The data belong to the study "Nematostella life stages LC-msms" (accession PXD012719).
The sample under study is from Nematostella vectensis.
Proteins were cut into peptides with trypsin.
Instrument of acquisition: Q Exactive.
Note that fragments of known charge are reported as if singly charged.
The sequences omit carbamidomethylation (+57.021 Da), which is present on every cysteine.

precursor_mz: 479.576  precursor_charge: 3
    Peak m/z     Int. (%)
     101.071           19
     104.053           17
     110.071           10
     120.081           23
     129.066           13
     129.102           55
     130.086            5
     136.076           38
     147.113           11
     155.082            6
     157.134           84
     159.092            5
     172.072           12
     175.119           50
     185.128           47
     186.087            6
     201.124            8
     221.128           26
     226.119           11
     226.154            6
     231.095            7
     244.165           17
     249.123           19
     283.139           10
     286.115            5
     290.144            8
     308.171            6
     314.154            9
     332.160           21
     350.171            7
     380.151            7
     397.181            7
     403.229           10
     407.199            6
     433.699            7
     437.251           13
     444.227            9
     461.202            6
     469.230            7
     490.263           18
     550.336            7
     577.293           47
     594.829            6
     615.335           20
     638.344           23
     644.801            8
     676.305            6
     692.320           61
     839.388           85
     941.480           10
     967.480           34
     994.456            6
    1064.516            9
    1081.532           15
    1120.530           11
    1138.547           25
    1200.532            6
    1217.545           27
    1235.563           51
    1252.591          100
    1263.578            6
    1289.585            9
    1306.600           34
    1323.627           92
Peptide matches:
1. LANGNKFDSSLDR [0.99]
Chemical formula: C60H97N19O22; Share of listed intensity explained: 61%; Bonds covered: 12 of 12; From protein: peptidylprolyl isomerase (NEMVEDRAFT_v1g236459, A7RLX5); Species: Nematostella vectensis; Precursor neutral mass: 1435.706 Da
Interpreted peaks: 120.081 immonium F | 157.134 a2+ | 172.072 int(NG) | 175.119 y1+ | 185.128 b2+ | 186.087 int(AN) | 201.124 int(SL) | 286.115 int(NGN) | 290.144 y2+ | 403.229 y3+ | 490.263 y4+ | 577.293 y5+ | 692.320 y6+ | 839.388 y7+ | 967.480 y8+ | 1081.532 y9+ | 1120.530 y10-H2O+ | 1138.547 y10+ | 1235.563 y11-NH3+ | 1252.591 y11+ | 1306.600 y12-NH3+ | 1323.627 y12+